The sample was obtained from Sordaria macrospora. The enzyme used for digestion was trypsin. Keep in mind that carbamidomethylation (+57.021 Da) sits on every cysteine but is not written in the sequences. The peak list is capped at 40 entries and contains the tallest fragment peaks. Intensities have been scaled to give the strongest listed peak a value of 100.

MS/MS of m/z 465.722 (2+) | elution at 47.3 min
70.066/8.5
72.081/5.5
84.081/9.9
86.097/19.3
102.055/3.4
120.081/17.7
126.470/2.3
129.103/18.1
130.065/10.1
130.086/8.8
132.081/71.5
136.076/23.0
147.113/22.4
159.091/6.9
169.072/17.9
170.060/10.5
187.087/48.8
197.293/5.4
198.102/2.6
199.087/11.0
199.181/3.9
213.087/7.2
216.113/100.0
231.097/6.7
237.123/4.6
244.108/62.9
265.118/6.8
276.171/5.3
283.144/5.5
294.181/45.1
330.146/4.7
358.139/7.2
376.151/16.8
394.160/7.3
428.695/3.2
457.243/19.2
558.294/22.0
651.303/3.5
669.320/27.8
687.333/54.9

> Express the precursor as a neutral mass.
929.429 Da [(m/z − 1.00728) × 2].

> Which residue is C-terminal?
It is lysine (K).

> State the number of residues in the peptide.
The peptide is 7 residues long.

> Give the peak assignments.
147.113 is y1+ +K, 294.181 is y2+ +F, 457.243 is y3+ +Y, 558.294 is y4+ +T, 687.333 is y5+ +E, 244.108 is b2+ +GW, 129.103 is y1-H2O+, 130.086 is y1-NH3+, 276.171 is y2-H2O+, 669.320 is y5-H2O+, 428.695 is y6-NH3++, 216.113 is a2+, 213.087 is int(ET-H2O), 231.097 is int(ET), 237.123 is int(TY-CO), 265.118 is int(TY), 376.151 is int(ETY-H2O), 394.160 is int(ETY), 84.081 is K-NH3 immonium, 102.055 is E immonium, 120.081 is F immonium, 136.076 is Y immonium, 159.091 is W immonium

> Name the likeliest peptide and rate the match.
GWETYFK, probability 0.99

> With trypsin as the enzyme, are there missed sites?
No site was missed.